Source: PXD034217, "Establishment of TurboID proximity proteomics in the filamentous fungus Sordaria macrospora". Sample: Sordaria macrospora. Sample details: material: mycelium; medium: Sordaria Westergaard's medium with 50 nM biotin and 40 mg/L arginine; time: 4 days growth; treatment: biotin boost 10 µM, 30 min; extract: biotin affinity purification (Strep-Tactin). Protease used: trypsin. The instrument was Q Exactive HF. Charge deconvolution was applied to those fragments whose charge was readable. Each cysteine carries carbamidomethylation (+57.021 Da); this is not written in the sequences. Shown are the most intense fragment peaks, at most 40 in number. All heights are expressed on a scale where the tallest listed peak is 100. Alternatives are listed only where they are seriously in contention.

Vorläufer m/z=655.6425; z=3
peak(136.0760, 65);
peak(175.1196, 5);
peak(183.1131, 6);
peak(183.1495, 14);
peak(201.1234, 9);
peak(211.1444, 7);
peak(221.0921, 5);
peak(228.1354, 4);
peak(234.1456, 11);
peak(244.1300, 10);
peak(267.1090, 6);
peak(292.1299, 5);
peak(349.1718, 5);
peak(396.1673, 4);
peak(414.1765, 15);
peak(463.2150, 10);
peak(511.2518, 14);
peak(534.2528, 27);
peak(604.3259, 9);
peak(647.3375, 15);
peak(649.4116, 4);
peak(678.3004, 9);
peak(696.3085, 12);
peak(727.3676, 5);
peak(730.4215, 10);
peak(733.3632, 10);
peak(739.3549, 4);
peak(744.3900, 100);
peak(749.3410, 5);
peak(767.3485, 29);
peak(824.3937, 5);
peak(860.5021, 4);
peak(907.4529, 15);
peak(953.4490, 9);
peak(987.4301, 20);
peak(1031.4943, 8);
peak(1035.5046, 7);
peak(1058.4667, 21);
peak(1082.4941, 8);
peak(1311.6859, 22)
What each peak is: 234.1456: y2, 349.1718: y3, 463.2150: y4, 534.2528: y5, 647.3375: y6, 744.3900: y7, 907.4529: y8, 1035.5046: y10, 267.1090: b2, 414.1765: b3, 696.3085: b6, 767.3485: b7, 987.4301: b9, 1058.4667: b10, 727.3676: y7-NH3, 396.1673: b3-H2O, 678.3004: b6-H2O, 749.3410: b7-H2O, 739.3549: a7, 183.1495: int PI-CO, 211.1444: int PI, 221.0921: int YG, 292.1299: int AYG, 511.2518: int PIAND, 136.0760: Y immonium
Leading candidate: EHFPNAAYGAYPIANDSK [0.99]
Modified residues: none
Calculated mass: 1963.9064 Da
Precursor error: -0.4 ppm
Share of listed intensity explained: 78%
Backbone bonds with an ion: 13 of 17
Source protein: F-actin-capping protein subunit alpha (SMACR_06334, A0A8S8ZZZ7)
Observed mass: 1963.906 Da
Order not shown by the fragments: E1-H2, P4-A6, S17-K18